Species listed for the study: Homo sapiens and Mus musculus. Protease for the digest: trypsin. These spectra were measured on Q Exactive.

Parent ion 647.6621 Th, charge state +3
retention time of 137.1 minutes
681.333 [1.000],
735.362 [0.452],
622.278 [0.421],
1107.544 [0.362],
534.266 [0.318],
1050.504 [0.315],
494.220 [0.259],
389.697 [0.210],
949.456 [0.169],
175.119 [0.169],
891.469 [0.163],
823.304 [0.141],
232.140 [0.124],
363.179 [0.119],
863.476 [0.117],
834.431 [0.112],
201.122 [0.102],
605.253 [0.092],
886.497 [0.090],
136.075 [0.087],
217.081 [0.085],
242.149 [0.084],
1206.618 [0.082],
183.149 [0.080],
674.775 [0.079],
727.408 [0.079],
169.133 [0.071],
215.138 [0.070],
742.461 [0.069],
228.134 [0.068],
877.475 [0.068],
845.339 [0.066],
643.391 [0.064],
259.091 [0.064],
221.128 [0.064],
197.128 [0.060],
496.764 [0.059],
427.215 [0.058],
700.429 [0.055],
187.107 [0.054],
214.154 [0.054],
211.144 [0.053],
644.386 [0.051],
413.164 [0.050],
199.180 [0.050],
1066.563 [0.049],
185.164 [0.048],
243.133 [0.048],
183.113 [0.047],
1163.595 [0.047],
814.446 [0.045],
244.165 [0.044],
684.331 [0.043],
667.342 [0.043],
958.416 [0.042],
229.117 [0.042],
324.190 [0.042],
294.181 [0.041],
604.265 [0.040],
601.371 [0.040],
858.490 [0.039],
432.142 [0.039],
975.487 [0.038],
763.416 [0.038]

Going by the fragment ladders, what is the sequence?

Neutral precursor mass: 1939.964 Da, from m/z 647.6621 at charge 3+.

We read the y series from the C-terminus, starting from water plus a proton (19.018):
y1 175.119: +156.101 = R
y2 232.140: +57.021 = G
y3 363.179: +131.039 = M
y4 494.220: +131.041 = M
y5 622.278: +128.058 = Q
y6 735.362: +113.084 = L/I
y7 834.431: +99.069 = V
y8 949.456: +115.025 = D
y9 1050.504: +101.048 = T
y10 1163.595: +113.091 = L/I
What remains between the final y ion and the whole peptide (MH+)? 777.38 = a gap, not read here

b series, read from the N-terminus, beginning at a proton (1.007):
b 534.266: +533.259 = a gap, not read here
b 681.333: +147.067 = F
b 891.469: +210.136 = a gap that may be L/I + P (this step gives no order)
b 1107.544: +216.075 = a gap that may be C + L/I, or D + T, or E + S (this step gives no order)
b 1206.618: +99.074 = V

b 681.333 plus y 1163.595 differs from the neutral mass plus two protons by 97.05 = P

Partial sequence: (533.259 Da)FPLTDVLQMMGR. L stands for leucine or isoleucine, which have the same mass.

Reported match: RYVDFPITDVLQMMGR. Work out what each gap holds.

533.259 Da is RYVD, whose residues add up to 533.260.
The whole peptide comes to 1939.965 Da, against 1939.964 measured.

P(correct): 99%
Interpreted peaks: 681.333 is b5+, 735.362 is y6+, 622.278 is y5+, 1107.544 is b9+, 534.266 is b4+, 1050.504 is y9+, 494.220 is y4+, 389.697 is b6++, 949.456 is y8+, 175.119 is y1+, 891.469 is b7+, 232.140 is y2+, 363.179 is y3+, 863.476 is a7+, 834.431 is y7+, 605.253 is y5-NH3+, 136.075 is imm Y, 217.081 is internal-TD, 242.149 is internal-LQ, 1206.618 is b10+, 183.149 is internal-PI-CO, 215.138 is internal-IT, 197.128 is internal-IT-H2O, 496.764 is b8++, 427.215 is internal-PITD, 214.154 is internal-LQ-CO, 211.144 is internal-PI, 1163.595 is y10+, 975.487 is b8-NH3+